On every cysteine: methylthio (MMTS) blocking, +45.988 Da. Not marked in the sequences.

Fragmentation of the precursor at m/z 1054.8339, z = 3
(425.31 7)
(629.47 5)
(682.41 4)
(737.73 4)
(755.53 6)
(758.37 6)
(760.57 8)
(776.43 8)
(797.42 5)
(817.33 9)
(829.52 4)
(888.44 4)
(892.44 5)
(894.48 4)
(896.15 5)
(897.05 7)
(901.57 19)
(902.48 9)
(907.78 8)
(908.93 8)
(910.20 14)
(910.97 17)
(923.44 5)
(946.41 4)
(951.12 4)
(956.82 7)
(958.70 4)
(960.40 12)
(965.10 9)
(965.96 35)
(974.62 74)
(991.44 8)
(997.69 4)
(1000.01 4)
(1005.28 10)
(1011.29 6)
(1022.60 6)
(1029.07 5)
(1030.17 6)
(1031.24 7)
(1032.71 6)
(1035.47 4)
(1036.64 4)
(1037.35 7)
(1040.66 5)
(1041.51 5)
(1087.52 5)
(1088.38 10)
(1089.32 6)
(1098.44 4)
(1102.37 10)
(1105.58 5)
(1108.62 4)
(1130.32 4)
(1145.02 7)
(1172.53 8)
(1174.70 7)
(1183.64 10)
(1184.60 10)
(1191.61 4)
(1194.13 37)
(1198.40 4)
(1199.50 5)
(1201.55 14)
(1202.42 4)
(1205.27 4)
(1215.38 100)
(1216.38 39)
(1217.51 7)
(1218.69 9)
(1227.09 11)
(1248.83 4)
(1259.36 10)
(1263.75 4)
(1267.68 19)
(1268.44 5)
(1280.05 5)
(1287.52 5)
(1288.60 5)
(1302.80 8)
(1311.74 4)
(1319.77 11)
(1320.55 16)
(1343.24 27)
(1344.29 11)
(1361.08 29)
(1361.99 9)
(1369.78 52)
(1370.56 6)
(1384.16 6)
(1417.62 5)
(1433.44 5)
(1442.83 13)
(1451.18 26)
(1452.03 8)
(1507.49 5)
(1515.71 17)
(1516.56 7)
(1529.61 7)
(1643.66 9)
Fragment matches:
m/z 797.42: y6
m/z 960.40: y7
m/z 1215.38: y10
m/z 1343.24: y11
m/z 1529.61: y12
m/z 1643.66: y13
m/z 1194.13: y19^2
m/z 1267.68: y20^2
m/z 776.43: b6
m/z 1259.36: b10
m/z 817.33: b13^2
m/z 910.20: b14^2
m/z 974.62: b15^2
m/z 1183.64: b19^2
m/z 1227.09: b20^2
m/z 1320.55: b21^2
m/z 1369.78: b22^2
m/z 1451.18: b23^2
m/z 1515.71: b24^2
m/z 1198.40: y10-NH3
m/z 758.37: b6-H2O
m/z 901.57: b14-H2O^2
m/z 965.96: b15-NH3^2 or b15-H2O^2
m/z 1102.37: b18^2 or a9
m/z 1216.38: y10+i
m/z 1344.29: y11+i
Best match: EISLWFPEKEIFNWQPASYSWVYEN
Estimated probability: 99%
Modified residues: none | Calculated mass: 3161.4811 Da | Mass error: -0.4 ppm | Share of listed intensity explained: 55% | Bonds covered: 14 of 24 | Source protein: Nucleoside diphosphate kinase (BEMITA_LOCUS9747, A0A9P0AE04) | Location: 130-154 | Measured neutral mass: 3161.480 Da | Stretches of unproven order: E1-W5, P7-E10, I11-F12, P16-S18

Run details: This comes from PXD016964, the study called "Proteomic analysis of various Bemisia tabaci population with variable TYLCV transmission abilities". The sample comes from Bemisia tabaci. Recorded for this sample: material: whole adult insects; medium: cotton seedlings. Enzyme: trypsin. Instrument: LTQ Orbitrap Velos. Fragment m/z values are accurate only to about 0.5.